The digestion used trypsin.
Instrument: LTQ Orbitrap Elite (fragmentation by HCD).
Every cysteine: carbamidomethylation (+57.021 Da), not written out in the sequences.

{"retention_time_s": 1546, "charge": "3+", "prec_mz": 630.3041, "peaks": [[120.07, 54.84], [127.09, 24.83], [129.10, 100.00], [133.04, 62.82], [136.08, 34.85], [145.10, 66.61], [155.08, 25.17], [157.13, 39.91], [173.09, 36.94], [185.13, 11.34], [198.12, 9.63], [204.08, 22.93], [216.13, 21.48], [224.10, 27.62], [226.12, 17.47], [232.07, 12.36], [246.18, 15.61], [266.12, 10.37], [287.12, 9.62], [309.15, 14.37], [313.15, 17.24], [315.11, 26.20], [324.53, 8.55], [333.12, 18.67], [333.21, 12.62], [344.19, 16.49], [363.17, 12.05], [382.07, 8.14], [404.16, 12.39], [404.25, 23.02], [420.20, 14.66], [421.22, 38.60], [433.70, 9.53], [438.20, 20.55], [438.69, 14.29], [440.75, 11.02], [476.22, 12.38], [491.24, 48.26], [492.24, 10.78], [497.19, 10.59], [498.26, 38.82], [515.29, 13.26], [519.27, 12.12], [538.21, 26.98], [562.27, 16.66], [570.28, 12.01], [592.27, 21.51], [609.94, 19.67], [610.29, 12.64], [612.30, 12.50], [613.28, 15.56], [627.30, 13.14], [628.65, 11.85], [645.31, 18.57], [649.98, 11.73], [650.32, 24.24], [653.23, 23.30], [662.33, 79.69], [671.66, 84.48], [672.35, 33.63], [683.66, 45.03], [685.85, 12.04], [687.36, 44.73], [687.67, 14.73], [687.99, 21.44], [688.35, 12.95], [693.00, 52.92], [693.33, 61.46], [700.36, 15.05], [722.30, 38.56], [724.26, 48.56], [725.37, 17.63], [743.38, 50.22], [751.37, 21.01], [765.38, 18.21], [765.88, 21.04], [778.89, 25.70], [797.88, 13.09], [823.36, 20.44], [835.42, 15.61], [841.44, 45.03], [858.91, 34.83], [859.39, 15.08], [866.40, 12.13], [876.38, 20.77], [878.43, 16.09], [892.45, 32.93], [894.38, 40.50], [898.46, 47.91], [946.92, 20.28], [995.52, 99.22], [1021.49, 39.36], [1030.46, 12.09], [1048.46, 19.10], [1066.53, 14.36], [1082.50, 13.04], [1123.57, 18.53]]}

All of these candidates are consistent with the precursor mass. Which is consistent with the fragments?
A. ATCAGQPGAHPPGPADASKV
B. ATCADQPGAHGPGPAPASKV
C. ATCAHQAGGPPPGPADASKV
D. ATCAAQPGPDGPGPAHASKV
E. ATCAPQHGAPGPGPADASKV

E
b and y ion matches: 15 for A, 10 for B, 15 for C, 9 for D and 22 for E.

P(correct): 99%
Explained peaks:
133.04: imm. C(cam)
145.10: a2+
155.08: b2-H2O+
173.09: b2+
226.12: GAP internal
246.18: y2+
309.15: PGPG internal
315.11: b3-H2O+
333.12: b3+
333.21: y3+
344.19: y7++
404.16: b4+
404.25: y4+
420.20: PQHG internal
421.22: y9++
438.20: PGPAD internal
438.69: b9-H2O++
498.26: y11++
519.27: y5+
685.85: y15-H2O++
687.36: y7+
743.38: y16++
778.89: y17++
823.36: b8+
841.44: y9+
858.91: y18++
876.38: b9-H2O+
894.38: b9+
898.46: y10+
995.52: y11+
1030.46: b11-H2O+
1048.46: b11+
1066.53: y12+
1123.57: y13+